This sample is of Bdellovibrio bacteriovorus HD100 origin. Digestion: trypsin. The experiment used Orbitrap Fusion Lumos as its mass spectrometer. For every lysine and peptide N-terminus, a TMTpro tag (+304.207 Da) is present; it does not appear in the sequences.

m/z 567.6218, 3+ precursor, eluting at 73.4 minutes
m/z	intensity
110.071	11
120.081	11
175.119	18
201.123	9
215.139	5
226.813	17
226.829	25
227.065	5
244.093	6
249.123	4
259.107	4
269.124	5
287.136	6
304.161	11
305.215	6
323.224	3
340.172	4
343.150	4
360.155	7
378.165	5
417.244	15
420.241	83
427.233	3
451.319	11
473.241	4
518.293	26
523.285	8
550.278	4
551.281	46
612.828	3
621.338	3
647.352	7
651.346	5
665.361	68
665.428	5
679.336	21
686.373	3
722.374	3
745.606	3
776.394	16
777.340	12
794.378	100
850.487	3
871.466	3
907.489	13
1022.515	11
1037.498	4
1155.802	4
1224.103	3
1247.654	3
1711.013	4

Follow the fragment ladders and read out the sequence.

With m/z 567.6218 and charge 3+, the precursor has a neutral mass of 1699.844 Da.

y series | from C-terminus | start H2O + H+ (19.018):
y1 175.119: +156.101 = R
y2 304.161: +129.042 = E
y3 417.244: +113.083 = L/I
y4 518.293: +101.049 = T
y5 665.361: +147.068 = F
y7 907.489: +242.128 = a gap that could be E + L/I
y8 1022.515: +115.026 = D
MH+ - last y ion: 678.34 = a gap (residues unknown)

With a proton (1.007) as the starting point, the b ladder from the N-terminus reads:
b1 420.241: +419.234 = D with the terminal +304.21
b2 551.281: +131.040 = M
b3 679.336: +128.055 = Q

So far the sequence reads DMQD{242.128}FTLER, with masses in place of the unread parts. Leu and Ile weigh the same, so both are written L.

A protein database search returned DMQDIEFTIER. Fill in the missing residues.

IE accounts for the 242.128 gap (calc. 242.127).
The peptide's calculated mass is 1699.841 Da.

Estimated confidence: confident
Peak assignments:
imm. F	120.081
y1	175.119
int. TI	215.139
int. QD	244.093
int. FT	249.123
y2-NH3	287.136
y2	304.161
tag ion	305.215
int. EFT-H2O	360.155
int. EFT	378.165
y3	417.244
b1	420.241
y4	518.293
a2	523.285
b2	551.281
y5-H2O	647.352
a3	651.346
y5	665.361
b3	679.336
y6-H2O	776.394
b4-NH3	777.340
y7	907.489
y8	1022.515